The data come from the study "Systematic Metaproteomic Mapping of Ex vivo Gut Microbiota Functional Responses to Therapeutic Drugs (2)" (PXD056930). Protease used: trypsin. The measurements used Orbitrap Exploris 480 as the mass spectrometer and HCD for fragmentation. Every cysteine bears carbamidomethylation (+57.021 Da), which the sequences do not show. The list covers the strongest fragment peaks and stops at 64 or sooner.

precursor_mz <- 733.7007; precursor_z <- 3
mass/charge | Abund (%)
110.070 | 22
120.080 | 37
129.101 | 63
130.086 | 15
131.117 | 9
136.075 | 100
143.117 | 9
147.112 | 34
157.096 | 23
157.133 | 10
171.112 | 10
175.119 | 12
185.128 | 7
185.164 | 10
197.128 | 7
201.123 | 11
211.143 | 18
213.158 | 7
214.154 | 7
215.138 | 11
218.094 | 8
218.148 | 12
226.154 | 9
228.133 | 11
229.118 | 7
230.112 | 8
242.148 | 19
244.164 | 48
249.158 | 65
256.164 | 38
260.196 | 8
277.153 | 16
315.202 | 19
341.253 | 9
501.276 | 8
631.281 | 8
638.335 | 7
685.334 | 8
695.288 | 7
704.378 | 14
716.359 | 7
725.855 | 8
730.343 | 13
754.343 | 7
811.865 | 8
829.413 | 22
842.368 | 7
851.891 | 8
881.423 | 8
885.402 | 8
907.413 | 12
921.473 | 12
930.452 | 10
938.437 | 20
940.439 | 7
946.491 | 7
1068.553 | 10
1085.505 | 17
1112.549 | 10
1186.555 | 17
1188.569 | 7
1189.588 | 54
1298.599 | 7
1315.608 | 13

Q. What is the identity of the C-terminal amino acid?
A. The residue is lysine (K).

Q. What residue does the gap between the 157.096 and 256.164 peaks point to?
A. The distance between the peaks is 99.068, which fits the residue mass of valine (V), 99.068.

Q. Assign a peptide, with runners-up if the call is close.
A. VGVLQGTTQETFGNEHWAPK
Conf.: 0.99

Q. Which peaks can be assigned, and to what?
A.
m/z 110.07: imm(H)
m/z 120.08: imm(F)
m/z 129.10: a2+
m/z 130.09: y1-NH3+
m/z 147.11: y1+
m/z 157.10: b2+
m/z 226.15: y2-H2O+
m/z 244.16: y2+
m/z 256.16: b3+
m/z 315.20: y3+
m/z 501.28: y4+
m/z 638.34: y5+
m/z 851.89: y15++
m/z 881.42: y7+
m/z 907.41: y16-NH3++
m/z 938.44: y8+
m/z 1085.51: y9+
m/z 1186.56: y10+
m/z 1315.61: y11+

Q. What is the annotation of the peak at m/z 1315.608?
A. The peak at m/z 1315.608 is assigned to y11+, which represents the last 11 residues (ETFGNEHWAPK), charge 1+.